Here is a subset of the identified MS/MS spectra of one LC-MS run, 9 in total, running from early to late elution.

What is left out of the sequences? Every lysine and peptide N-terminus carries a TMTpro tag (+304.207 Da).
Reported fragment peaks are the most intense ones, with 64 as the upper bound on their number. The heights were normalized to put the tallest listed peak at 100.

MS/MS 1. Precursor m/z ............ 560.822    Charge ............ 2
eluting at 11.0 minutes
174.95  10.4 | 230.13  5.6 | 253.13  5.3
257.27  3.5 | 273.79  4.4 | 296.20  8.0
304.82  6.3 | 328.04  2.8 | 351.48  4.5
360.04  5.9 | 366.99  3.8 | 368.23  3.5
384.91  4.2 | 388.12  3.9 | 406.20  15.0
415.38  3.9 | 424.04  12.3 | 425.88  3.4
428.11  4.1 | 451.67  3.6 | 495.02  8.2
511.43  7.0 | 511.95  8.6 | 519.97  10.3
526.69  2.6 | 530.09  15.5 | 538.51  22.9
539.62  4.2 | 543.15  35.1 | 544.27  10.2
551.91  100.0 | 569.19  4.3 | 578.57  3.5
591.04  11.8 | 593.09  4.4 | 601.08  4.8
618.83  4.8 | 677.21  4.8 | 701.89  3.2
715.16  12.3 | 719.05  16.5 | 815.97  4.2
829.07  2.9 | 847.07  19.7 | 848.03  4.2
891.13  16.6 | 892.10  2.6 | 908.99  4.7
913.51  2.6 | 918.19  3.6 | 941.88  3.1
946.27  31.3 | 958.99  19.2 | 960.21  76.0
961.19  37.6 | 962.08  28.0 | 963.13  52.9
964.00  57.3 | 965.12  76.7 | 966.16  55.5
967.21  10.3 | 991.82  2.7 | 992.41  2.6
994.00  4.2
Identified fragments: 174.95 -> y1, 273.79 -> y2, 530.09 -> y4, 601.08 -> y5, 715.16 -> y6, 406.20 -> b1, 519.97 -> b2, 591.04 -> b3, 719.05 -> b4, 847.07 -> b5, 946.27 -> b6, 384.91 -> y3-NH3, 829.07 -> b5-H2O, 551.91 -> precursor-H2O^2+, 848.03 -> b5 13C
Plausible peptides:
#1 TNAQQVR - 99%
Chemical formula: C40[13C]7H82N14[15N]2O15
Theoretical neutral mass: 1119.6321 Da
Cleavages seen: 6 of 6

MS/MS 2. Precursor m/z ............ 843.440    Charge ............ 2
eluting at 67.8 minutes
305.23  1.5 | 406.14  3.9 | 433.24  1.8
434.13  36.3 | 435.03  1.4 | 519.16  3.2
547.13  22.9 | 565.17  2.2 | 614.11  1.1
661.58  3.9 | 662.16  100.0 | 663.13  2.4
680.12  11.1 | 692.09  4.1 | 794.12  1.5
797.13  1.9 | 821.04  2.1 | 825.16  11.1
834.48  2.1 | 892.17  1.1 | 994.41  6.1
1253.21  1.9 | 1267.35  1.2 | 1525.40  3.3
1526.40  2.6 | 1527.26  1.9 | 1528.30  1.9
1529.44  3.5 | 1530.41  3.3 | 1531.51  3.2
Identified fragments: 994.41 -> y9, 547.13 -> y10-NH3^2+, 834.48 -> precursor-H2O^2+
Plausible peptides:
#1 NTGDTVFTGTVNR - 90%
Chemical formula: C65[13C]7H117N19[15N]2O25
Theoretical neutral mass: 1684.8705 Da
Cleavages seen: 1 of 12

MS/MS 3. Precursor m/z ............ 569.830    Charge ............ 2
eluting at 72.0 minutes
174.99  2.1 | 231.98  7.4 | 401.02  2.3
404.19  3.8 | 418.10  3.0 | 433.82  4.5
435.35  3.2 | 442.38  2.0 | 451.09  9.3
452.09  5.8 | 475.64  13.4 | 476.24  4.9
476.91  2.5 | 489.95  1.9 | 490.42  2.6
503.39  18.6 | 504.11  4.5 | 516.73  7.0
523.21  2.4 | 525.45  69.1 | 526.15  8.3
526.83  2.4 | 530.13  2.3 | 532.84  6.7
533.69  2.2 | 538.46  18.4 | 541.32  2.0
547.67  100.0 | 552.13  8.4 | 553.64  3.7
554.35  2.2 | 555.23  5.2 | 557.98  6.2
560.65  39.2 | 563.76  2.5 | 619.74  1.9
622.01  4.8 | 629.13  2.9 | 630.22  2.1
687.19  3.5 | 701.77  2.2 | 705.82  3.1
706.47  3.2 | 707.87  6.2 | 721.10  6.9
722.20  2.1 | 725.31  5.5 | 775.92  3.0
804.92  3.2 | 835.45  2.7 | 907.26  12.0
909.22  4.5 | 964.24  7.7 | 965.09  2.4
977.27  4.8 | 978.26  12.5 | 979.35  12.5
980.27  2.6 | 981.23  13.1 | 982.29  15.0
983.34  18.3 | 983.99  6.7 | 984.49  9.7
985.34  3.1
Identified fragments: 174.99 -> y1, 418.10 -> y3, 687.19 -> y6, 523.21 -> b2, 622.01 -> b3, 721.10 -> b4, 835.45 -> b5, 964.24 -> b6, 401.02 -> y3-NH3, 560.65 -> precursor-H2O^2+, 722.20 -> b4 13C, 965.09 -> b6 13C
Plausible peptides:
#1 FAVVNER - 90%
Chemical formula: C45[13C]7H84N12[15N]2O14
Theoretical neutral mass: 1137.6467 Da
Cleavages seen: 6 of 6

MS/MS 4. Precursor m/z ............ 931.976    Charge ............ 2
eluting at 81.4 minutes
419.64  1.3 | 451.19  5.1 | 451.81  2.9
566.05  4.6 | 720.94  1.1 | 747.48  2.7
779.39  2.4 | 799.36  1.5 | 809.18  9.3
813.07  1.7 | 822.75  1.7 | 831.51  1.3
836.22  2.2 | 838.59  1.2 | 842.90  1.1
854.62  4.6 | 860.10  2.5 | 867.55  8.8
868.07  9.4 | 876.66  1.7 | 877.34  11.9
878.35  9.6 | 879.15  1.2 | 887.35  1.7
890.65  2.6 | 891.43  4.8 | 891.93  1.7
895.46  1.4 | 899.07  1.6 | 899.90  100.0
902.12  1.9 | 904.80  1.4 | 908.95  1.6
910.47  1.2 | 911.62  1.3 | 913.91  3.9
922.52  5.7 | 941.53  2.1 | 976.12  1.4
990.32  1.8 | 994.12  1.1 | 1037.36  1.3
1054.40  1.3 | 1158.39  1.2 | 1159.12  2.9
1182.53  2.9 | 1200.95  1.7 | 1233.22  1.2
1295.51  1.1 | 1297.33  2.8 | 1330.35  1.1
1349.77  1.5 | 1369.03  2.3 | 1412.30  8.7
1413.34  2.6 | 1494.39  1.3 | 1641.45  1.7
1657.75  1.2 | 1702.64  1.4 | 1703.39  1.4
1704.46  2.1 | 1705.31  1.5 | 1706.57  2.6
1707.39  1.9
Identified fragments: 451.19 -> y1, 1182.53 -> b8, 1412.30 -> b10, 809.18 -> y5 or b4-NH3, 1413.34 -> b10 13C
Plausible peptides:
#1 NM[Oxidation]M[Oxidation]IDIGADDK - 90%
Chemical formula: C65[13C]14H133N15[15N]4O27S2
Theoretical neutral mass: 1861.9411 Da
Cleavages seen: 2 of 10

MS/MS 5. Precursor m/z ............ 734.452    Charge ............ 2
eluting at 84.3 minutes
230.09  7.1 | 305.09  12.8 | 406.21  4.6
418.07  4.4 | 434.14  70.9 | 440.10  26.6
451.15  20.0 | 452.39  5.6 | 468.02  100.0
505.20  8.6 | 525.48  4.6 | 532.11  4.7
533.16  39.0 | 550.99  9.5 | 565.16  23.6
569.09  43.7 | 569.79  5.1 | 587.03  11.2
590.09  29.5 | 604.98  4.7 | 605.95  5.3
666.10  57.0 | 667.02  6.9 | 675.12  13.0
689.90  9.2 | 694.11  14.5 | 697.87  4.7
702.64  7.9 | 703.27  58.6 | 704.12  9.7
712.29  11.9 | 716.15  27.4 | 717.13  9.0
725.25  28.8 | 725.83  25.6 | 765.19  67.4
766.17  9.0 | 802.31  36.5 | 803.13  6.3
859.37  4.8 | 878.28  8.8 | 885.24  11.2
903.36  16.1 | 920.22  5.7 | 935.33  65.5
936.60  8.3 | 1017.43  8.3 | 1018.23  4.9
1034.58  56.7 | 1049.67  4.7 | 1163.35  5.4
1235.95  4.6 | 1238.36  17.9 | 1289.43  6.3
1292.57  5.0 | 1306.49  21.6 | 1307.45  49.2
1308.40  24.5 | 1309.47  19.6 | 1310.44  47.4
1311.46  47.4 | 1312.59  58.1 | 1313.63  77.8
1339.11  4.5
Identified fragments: 451.15 -> y1, 565.16 -> y2, 666.10 -> y3, 765.19 -> y4, 878.28 -> y5, 440.10 -> y5^2+, 935.33 -> y6, 468.02 -> y6^2+, 1034.58 -> y7, 434.14 -> b1, 533.16 -> b2, 590.09 -> b3, 703.27 -> b4, 802.31 -> b5, 903.36 -> b6, 1017.43 -> b7, 885.24 -> b6-H2O, 406.21 -> a1, 505.20 -> a2, 725.25 -> precursor-H2O^2+, 667.02 -> y3 13C, 704.12 -> b4 13C, 766.17 -> y4 13C, 803.13 -> b5 13C
Plausible peptides:
#1 EVGIVTNK - 99%
Chemical formula: C53[13C]14H116N12[15N]4O19
Theoretical neutral mass: 1466.8954 Da
Cleavages seen: 7 of 7

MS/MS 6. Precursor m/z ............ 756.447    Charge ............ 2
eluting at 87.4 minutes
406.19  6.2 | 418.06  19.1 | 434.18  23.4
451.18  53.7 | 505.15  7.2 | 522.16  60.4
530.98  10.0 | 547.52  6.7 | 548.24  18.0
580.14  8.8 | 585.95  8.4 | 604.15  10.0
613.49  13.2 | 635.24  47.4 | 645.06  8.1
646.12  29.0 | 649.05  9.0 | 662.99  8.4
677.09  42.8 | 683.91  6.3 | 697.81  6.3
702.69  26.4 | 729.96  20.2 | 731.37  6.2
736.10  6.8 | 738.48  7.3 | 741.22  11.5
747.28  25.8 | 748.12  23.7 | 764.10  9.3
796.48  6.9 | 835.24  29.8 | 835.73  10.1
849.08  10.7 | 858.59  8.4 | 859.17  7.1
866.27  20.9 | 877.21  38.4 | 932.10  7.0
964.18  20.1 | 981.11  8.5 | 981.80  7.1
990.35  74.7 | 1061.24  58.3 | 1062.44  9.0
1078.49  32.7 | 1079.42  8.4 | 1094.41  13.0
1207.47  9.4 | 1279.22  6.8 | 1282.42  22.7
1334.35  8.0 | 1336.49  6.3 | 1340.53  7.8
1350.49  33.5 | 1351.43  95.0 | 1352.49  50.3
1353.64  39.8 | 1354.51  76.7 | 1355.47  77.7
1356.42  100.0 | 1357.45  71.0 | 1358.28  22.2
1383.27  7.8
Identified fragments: 451.18 -> y1, 522.16 -> y2, 635.24 -> y3, 835.24 -> y5, 418.06 -> y5^2+, 964.18 -> y6, 1078.49 -> y7, 548.24 -> b2, 677.09 -> b3, 764.10 -> b4, 877.21 -> b5, 990.35 -> b6, 1061.24 -> b7, 505.15 -> y2-NH3, 731.37 -> y4-NH3, 859.17 -> b5-H2O, 406.19 -> a1, 649.05 -> a3, 736.10 -> a4, 434.18 -> b1 or y1-NH3, 747.28 -> precursor-H2O^2+, 1062.44 -> b7 13C, 1079.42 -> y7 13C
Plausible peptides:
#1 ENESLLAK - 99%
Chemical formula: C54[13C]14H116N12[15N]4O21
Theoretical neutral mass: 1510.8852 Da
Cleavages seen: 7 of 7

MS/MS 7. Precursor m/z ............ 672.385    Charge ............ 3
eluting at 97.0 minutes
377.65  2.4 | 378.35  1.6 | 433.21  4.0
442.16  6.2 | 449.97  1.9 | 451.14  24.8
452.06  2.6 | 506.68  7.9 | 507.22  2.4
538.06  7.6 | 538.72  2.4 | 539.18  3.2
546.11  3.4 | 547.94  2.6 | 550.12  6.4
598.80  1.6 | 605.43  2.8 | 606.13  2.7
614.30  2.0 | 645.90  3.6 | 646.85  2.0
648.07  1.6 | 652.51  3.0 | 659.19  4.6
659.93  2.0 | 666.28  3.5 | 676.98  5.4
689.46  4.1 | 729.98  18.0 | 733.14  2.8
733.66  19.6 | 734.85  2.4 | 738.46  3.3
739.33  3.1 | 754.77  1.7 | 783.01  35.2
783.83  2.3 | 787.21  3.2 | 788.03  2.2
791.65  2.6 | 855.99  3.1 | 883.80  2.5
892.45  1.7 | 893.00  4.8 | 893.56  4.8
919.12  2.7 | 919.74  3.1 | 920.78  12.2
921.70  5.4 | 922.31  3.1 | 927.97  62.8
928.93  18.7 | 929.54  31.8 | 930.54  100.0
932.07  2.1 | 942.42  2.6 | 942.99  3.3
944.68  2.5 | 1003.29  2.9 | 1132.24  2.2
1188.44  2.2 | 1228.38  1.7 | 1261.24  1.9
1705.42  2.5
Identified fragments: 377.65 -> y3^2+, 442.16 -> y4^2+, 506.68 -> y5^2+, 1228.38 -> y7, 433.21 -> b1, 546.11 -> b2, 659.19 -> b3, 787.21 -> b4, 1003.29 -> b6, 1132.24 -> b7, 920.78 -> b10^2+, 783.01 -> y10-H2O^2+
Plausible peptides:
#1 QLIQSEEEFKR - 99%
Chemical formula: C77[13C]14H149N19[15N]4O27
Theoretical neutral mass: 2014.1344 Da
Cleavages seen: 8 of 10

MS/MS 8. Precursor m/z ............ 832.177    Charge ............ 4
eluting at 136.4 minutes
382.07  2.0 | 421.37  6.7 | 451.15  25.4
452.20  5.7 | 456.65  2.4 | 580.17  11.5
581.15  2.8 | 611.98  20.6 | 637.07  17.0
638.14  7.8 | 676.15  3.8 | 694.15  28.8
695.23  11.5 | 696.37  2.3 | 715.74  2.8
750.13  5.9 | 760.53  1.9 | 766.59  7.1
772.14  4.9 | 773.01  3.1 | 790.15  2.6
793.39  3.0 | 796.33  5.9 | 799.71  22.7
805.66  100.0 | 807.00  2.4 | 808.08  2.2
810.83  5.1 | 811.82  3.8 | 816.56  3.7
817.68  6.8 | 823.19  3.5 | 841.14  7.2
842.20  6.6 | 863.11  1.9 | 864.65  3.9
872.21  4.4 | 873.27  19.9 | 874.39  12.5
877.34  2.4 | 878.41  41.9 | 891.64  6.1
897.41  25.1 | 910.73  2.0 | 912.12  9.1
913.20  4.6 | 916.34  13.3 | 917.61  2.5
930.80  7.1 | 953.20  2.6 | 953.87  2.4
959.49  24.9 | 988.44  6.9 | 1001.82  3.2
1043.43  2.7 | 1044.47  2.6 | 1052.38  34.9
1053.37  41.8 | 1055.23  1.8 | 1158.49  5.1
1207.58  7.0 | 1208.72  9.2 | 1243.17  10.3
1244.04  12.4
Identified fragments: 451.15 -> y1, 580.17 -> y2, 637.07 -> y3, 694.15 -> y4, 841.14 -> y5, 912.12 -> y6, 611.98 -> y9^2+, 873.27 -> b13^2+, 1052.38 -> b16^2+, 1207.58 -> b19^2+, 1243.17 -> b20^2+, 823.19 -> y5-H2O, 452.20 -> y1 13C, 581.15 -> y2 13C, 638.14 -> y3 13C, 695.23 -> y4 13C, 913.20 -> y6 13C
Plausible peptides:
#1 IETGM[Oxidation]IHVNDTTINDEPNVAFGGEK - 99%
Chemical formula: C131[13C]14H231N33[15N]4O49S
Theoretical neutral mass: 3324.6793 Da
Cleavages seen: 8 of 24

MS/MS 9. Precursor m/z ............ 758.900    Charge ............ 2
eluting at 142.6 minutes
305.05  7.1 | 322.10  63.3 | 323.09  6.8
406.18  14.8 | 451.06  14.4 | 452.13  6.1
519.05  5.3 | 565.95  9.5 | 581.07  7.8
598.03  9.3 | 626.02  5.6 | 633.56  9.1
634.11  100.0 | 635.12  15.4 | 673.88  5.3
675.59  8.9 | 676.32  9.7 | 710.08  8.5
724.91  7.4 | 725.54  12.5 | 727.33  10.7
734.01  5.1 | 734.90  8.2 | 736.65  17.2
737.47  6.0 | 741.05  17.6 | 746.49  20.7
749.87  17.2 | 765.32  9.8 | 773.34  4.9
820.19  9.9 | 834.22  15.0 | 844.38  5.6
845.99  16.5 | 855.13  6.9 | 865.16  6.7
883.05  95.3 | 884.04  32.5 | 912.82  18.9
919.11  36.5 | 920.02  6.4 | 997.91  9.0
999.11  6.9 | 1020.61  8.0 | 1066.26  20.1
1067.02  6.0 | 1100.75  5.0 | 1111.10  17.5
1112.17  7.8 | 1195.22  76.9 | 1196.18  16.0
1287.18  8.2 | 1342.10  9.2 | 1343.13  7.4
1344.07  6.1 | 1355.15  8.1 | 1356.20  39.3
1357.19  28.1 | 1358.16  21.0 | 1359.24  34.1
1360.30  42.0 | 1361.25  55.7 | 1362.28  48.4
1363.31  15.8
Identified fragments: 322.10 -> y2, 451.06 -> y3, 598.03 -> y4, 883.05 -> y7, 1111.10 -> y9, 519.05 -> b2, 634.11 -> b3, 820.19 -> b5, 919.11 -> b6, 1066.26 -> b7, 1195.22 -> b8, 581.07 -> y4-NH3, 865.16 -> y7-H2O, 749.87 -> precursor-H2O^2+, 635.12 -> b3 13C, 884.04 -> y7 13C, 920.02 -> b6 13C, 1112.17 -> y9 13C, 1196.18 -> b8 13C
Plausible peptides:
#1 TLDEGVFEFR - 99%
Chemical formula: C63[13C]7H106N14[15N]2O21
Theoretical neutral mass: 1515.7894 Da
Cleavages seen: 7 of 9

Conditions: The biological material was derived from Bacillus phage SPO1. The sample: material: phage-infected cell lysate; extract: soluble protein after heat treatment (PISA); multiplexed conditions: buffer control, 3′3′-cGAMP 200 µM, 3′3′-cGG 200 µM; heat gradient 48–58 °C. The protease here was trypsin. Tandem mass spectra were obtained on Orbitrap Eclipse by means of CID fragmentation. Fragment masses are of low resolution, good to about 0.5 m/z.